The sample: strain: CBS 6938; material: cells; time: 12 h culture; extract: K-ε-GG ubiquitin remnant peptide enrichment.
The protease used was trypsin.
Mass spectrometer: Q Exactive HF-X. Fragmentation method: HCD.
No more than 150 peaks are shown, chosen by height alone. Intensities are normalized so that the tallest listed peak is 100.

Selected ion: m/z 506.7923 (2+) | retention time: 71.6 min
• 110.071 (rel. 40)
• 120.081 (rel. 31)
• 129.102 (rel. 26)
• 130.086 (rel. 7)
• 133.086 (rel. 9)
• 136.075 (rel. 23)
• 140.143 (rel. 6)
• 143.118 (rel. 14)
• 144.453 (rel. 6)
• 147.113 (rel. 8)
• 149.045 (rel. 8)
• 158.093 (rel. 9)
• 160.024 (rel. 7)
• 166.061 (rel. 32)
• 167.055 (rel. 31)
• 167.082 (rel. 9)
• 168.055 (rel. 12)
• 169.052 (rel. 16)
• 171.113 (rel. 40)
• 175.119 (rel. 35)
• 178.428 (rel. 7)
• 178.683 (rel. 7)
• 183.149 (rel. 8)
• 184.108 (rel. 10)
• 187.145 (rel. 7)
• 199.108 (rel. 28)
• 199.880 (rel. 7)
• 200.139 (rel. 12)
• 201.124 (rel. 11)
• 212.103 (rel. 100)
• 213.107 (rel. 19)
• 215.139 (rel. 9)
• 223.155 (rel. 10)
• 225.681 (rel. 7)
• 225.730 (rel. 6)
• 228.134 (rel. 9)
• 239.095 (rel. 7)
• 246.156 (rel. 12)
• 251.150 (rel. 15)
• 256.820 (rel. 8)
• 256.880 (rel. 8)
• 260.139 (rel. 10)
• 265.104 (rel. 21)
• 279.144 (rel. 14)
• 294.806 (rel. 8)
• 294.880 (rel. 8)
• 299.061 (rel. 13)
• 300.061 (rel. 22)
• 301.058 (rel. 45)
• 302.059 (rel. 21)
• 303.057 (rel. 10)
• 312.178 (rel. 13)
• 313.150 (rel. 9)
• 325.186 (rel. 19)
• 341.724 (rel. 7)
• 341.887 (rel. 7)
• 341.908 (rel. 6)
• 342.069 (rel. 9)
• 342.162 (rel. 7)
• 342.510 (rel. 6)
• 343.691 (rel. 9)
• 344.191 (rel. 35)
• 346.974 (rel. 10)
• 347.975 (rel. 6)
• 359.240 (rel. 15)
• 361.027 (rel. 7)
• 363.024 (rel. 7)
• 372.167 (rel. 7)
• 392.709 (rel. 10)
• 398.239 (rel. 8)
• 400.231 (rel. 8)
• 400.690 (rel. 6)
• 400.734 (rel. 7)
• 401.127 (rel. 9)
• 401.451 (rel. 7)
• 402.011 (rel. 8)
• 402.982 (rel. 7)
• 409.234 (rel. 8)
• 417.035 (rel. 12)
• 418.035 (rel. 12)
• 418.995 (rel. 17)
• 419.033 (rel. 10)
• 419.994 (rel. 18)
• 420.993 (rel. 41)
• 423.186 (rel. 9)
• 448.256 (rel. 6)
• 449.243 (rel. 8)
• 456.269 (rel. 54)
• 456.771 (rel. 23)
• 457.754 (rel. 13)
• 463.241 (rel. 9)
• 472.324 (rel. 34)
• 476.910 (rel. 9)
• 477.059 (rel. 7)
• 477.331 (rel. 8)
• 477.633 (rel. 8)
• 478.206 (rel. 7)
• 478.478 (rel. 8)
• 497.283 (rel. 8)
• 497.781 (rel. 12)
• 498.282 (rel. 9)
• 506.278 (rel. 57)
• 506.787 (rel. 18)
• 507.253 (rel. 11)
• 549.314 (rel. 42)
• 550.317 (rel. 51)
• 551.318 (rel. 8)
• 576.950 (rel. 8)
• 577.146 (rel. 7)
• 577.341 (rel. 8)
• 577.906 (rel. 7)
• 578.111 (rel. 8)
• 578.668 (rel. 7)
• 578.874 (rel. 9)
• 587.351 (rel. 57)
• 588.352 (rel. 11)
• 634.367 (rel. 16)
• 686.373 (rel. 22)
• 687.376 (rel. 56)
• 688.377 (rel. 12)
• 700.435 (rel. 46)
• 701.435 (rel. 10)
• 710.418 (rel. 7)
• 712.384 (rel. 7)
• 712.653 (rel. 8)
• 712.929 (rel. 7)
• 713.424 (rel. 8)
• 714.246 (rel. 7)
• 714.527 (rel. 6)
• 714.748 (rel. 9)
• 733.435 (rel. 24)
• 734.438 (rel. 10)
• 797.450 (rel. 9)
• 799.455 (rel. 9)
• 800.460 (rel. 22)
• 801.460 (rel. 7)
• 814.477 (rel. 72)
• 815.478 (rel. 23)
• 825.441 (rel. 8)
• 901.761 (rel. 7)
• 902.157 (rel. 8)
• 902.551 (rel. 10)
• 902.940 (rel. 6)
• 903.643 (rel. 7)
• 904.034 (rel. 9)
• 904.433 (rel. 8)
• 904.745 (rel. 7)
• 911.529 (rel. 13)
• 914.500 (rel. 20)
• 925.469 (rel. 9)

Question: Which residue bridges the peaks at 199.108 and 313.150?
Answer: The residue mass of asparagine (N) is 114.043, which matches the gap of 114.042.

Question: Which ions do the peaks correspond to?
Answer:
ion	m/z
y1	175.119
y2	246.156
y3	359.240
y4	472.324
y5	587.351
y6	700.435
y7	814.477
y8	911.529
y8²⁺	456.269
b2	199.108
b3	313.150
y1-NH3	158.093
y7-NH3	797.450
a2	171.113
int(PNL)	325.186
y8²⁺ iso1	456.771
y5 iso1	588.352
y6 iso1	701.435
y7 iso1	815.478

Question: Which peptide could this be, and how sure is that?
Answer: TPNLDLLAR
Confidence: 99%

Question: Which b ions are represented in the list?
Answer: b2 and b3.

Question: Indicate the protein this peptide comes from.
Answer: Uncharacterized PHD Zn-finger protein (A0A0F7SID7), residues 48 to 56.

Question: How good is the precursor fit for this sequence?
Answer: From the calculated m/z, 506.7929, an error of -1.2 ppm follows.

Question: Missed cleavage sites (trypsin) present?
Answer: Zero missed sites.